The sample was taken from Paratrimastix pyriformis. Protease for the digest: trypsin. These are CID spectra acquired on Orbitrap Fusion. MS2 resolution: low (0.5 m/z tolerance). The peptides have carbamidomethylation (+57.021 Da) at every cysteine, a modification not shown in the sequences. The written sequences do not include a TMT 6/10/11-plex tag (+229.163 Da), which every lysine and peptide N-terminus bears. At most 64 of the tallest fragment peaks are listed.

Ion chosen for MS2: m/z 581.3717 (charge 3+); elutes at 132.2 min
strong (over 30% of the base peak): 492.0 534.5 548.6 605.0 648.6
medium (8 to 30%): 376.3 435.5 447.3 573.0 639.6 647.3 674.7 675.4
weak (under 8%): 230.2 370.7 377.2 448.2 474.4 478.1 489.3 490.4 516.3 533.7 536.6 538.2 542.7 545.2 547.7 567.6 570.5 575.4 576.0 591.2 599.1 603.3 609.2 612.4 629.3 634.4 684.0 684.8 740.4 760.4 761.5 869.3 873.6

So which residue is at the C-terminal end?
Lysine, written K.

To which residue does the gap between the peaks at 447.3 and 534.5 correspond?
The match is serine (S): gap 87.2, residue mass 87.0.

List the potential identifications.
FLLHELLLSAK (99%)

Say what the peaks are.
b7 2+ (548.6), y3 (534.5), b6 2+ (492.0), b8 2+ (605.0), b9 2+ (648.6), b9-H2O 2+ (639.6), y2 (447.3), y4 (647.3), y1 (376.3), b5 2+ (435.5), y5 (760.4), y2 M+1 (448.2), b4 2+ (370.7), b3 (603.3), y5 M+1 (761.5), y3-H2O (516.3)

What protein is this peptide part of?
Squalene-tetrahymanol cyclase (PAPYR_6428, A0ABQ8UHK5), residues 220 to 230 (other genes whose proteins hold it: 1).

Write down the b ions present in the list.
b3, b4, b5, b6, b7, b8 and b9.